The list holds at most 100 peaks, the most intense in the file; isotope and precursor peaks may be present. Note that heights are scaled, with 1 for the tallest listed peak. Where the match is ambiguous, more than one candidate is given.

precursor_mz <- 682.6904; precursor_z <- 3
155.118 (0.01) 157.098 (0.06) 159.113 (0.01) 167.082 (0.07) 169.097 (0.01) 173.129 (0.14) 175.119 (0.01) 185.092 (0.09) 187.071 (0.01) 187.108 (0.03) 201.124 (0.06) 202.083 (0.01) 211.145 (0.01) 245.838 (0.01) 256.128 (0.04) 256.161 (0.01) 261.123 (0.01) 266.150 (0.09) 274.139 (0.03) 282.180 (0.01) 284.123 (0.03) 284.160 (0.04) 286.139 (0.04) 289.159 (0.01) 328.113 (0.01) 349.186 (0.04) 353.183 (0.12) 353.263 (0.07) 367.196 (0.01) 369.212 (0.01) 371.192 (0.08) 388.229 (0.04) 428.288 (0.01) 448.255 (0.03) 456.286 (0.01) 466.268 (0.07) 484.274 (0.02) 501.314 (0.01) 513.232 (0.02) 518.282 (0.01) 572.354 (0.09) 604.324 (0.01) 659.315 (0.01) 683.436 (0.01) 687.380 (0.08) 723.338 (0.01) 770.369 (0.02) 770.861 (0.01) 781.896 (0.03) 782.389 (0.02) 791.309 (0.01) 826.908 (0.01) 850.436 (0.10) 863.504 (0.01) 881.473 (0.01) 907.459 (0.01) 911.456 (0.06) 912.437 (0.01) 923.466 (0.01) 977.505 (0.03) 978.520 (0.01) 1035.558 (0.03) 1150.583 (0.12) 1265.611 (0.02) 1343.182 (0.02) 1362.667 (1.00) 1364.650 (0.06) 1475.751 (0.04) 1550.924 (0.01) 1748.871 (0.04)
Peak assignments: 1362.667: y(11), 173.129: a(2), 1150.583: y(9), 850.436: y(7), 572.354: y(5), 185.092: PS internal, 266.150: PSV-H2O internal, 687.380: y(6), 371.192: PSVS internal, 466.268: b(5)-H2O, 167.082: PS-H2O internal, 157.098: PS-CO internal, 201.124: b(2), 1748.871: y(15), 256.128: SVS-H2O internal, 284.160: PSV internal, 286.139: TPS internal, 1475.751: y(12), 349.186: K[Carbamidomethyl]Y internal, 388.229: y(3), 1035.558: y(8), 274.139: SVS internal, 781.896: y(13)++, 187.108: SV internal, 1265.611: y(10), 513.232: PDDK[Carbamidomethyl] internal, 484.274: b(5), 159.113: SV-CO internal, 169.097: SV-H2O internal, 923.466: y(16)++, 501.314: y(4), 518.282: y(8)++, 328.113: PDD internal, 367.196: b(4)-H2O, 175.119: y(1), 289.159: y(2), 187.071: DA internal, 211.145: IP internal
Call: VTPSVSIPDDK[Carbamidomethyl]YDALVNR
Conf.: 0.70
Precursor neutral mass: 2045.049 Da

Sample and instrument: Sampled organism(s): Verticillium dahliae JR2. Proteolysis: trypsin. Instrument of acquisition: Q Exactive HF. Fragment peaks have been charge-reduced to 1+ wherever their charge could be determined.